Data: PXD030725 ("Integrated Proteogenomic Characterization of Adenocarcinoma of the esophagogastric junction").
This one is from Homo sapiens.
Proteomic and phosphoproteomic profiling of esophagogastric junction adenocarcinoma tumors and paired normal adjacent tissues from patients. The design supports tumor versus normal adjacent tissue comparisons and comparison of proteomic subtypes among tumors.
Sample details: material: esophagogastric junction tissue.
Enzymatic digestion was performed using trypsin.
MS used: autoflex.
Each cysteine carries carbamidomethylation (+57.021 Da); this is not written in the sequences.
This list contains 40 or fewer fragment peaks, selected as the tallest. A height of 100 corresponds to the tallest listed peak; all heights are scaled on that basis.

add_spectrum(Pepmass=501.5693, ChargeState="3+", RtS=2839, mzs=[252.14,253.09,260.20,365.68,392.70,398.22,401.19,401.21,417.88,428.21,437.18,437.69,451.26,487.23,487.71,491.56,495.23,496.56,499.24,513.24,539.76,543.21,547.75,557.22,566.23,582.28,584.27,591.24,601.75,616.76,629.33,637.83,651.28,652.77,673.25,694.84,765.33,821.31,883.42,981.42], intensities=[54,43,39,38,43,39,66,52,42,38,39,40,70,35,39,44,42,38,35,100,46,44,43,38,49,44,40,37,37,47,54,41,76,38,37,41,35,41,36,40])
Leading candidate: NKDHGMLSAAASLGM (prob. 0.60)
Interpreted peaks:
b4	495.23
b10^2	513.24
b11-H2O^2	539.76
y14^2	694.84
b8	883.42